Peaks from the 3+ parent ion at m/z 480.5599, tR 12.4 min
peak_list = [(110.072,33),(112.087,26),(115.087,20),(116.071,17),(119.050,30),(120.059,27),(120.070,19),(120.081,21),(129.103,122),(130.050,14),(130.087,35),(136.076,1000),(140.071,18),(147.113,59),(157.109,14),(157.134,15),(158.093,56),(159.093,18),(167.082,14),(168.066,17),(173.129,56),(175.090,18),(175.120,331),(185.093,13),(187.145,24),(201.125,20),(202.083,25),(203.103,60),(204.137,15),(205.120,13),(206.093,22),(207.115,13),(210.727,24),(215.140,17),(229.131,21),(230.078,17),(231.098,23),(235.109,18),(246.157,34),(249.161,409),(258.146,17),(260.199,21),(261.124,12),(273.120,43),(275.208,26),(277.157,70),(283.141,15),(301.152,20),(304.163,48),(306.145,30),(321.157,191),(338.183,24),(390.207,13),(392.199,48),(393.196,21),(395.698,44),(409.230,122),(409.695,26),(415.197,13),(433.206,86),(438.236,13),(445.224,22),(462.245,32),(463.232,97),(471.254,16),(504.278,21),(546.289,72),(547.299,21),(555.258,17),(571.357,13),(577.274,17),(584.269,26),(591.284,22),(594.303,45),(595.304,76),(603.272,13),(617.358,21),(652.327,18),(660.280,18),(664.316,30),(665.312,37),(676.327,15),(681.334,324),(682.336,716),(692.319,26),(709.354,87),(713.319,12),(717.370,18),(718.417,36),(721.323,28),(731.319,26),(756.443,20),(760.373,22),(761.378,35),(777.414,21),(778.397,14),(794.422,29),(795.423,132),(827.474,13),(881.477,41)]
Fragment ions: 175.120 -> y1, 304.163 -> y2, 433.206 -> y3, 546.289 -> y4, 709.354 -> y5, 258.146 -> b2, 731.319 -> b6, 157.109 -> y1-H2O, 158.093 -> y1-NH3, 415.197 -> y3-H2O, 584.269 -> b5-H2O, 713.319 -> b6-H2O, 112.087 -> imm(R-NH3), 136.076 -> imm(Y)
Peptide: KEDQTEYLEER [99%]
Formula: C60H94N16O25; Calculated mass: 1438.6576 Da; Precursor error: +0.2 ppm; Bonds covered: 6 of 10; Neutral mass: 1438.658 Da; Cleavage: one end was not made by the enzyme; Stretches of unproven order: K1-E2, D3-E6

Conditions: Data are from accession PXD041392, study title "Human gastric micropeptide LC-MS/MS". The biological source of the sample is Homo sapiens. The proteins were cleaved with trypsin. Spectra were recorded on Orbitrap Fusion Lumos using HCD fragmentation.